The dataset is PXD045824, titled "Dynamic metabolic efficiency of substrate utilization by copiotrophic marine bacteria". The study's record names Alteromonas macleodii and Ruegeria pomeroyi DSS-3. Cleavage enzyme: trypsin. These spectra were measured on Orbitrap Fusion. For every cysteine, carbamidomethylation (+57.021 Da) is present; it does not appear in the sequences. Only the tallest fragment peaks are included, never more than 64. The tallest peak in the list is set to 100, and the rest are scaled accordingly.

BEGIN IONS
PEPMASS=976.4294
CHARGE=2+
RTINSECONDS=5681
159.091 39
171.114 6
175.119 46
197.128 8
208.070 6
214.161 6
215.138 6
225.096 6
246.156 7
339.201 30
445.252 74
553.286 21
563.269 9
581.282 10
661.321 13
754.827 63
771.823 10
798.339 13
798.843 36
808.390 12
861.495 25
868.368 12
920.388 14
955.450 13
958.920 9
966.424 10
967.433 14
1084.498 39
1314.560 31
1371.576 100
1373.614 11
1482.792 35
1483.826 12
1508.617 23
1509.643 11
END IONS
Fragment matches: 159.091: W immonium | 171.114: b2 | 175.119: y1 | 225.096: int(SH) | 246.156: y2 | 445.252: y4 | 553.286: a5 | 563.269: b5-H2O | 581.282: b5 | 661.321: y6 | 754.827: y13 2+ | 798.339: y14 2+ | 808.390: y7 | 868.368: b8 | 955.450: y8 | 967.433: parent-H2O 2+ | 1084.498: y9 | 1314.560: y11 | 1371.576: y12 | 1508.617: y13
Likeliest peptide: LGWSHGDDEFFTDAQAR
Probability: 99%
Modified residues: none; Elemental formula: C86H118N24O29; Calculated monoisotopic mass: 1950.8497 Da; Precursor mass error: -2.8 ppm; Matched intensity: 71%; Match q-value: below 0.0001; Protein match: Glutamate--tRNA ligase 2 (gltX2, Q5LRH2); Residues: 269-285; Protein's organism: Ruegeria pomeroyi; Neutral mass: 1950.844 Da; Order not shown by the fragments: L1-G2, T12-D13, A14-Q15